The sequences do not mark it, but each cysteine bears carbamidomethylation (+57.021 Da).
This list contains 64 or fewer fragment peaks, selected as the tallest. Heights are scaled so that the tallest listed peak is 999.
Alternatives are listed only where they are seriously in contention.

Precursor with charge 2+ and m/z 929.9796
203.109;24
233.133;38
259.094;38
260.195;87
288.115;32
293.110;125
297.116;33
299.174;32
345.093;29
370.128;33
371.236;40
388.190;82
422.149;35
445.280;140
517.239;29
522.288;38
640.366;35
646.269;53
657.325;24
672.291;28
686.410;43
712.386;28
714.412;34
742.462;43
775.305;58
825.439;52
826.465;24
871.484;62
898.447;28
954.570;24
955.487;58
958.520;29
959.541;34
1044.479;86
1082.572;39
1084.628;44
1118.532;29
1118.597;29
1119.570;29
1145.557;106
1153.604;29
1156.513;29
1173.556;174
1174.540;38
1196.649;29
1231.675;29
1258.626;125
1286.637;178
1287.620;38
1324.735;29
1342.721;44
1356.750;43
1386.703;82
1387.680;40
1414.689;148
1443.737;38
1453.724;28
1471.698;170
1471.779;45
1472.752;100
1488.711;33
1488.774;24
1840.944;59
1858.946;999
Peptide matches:
1. [Gln->pyro-Glu]-QIYEEELRELQGQIK (99%)
Mods: cyclisation to pyroglutamate on the N-terminus
Precursor mass error: -1.4 ppm
Matched intensity: 60%
Backbone bonds with an ion: 10 of 14
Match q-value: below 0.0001
Measured neutral mass: 1857.945 Da
Order not fixed by the main ion series: Q1-Y3, L7-R8, I14-K15
Fragment matches: y2 260.195 | y3-NH3 371.236 | b3 388.190 | y4 445.280 | b4 517.239 | b5 646.269 | y6 686.410 | b6 775.305 | b8 1044.479 | y9 1084.628 | b9-NH3 1156.513 | b9 1173.556 | y10-NH3 1196.649 | a10 1258.626 | b10 1286.637 | y11-H2O 1324.735 | y11 1342.721 | b11 1414.689 | b12-H2O 1453.724 | b12 1471.698 | y12 1471.779 | prec 1858.946

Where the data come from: Sample origin: Oncorhynchus mykiss. Recorded for this sample: material: posterior intestinal mucosa; treatment: Yersinia ruckeri biotype 1 (CSF007-82) bath exposure; time: 3 days post exposure; extract: FASP tryptic digest. The sample was digested using trypsin. Instrument: TripleTOF 5600.